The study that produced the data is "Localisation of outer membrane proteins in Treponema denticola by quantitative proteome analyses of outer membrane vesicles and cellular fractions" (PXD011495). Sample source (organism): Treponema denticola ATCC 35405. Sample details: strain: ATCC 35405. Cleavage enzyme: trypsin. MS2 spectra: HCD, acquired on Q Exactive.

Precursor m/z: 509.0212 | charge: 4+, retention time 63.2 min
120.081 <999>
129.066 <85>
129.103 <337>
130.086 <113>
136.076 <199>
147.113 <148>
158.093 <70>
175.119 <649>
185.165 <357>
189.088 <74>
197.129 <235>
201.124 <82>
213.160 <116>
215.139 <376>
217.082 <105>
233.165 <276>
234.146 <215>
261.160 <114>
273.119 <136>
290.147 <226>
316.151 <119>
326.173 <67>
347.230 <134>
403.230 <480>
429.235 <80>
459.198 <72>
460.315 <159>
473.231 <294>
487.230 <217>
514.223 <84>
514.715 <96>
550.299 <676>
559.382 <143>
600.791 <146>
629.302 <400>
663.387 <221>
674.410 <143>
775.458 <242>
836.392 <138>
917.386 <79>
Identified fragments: 175.119 is y1, 290.147 is y2, 403.230 is y3, 550.299 is y4, 663.387 is y5, 213.160 is b2, 836.392 is b7, 487.230 is b8^2, 600.791 is b10^2, 629.302 is b11^2, 158.093 is y1-17, 273.119 is y2-17, 185.165 is a2, 233.165 is int. LF-28, 261.160 is int. LF, 120.081 is Imm-F
Match: VIQHENDHLNGILFIDR
Confidence: confident, 99%
Could also be: none in contention
Modifications: none
Molecular formula: C90H141N27O27
Precursor mass error: +3.3 ppm
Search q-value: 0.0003
Protein's organism: Treponema denticola
Order taken from the database: V1-I2, Q3-D7, L9-N10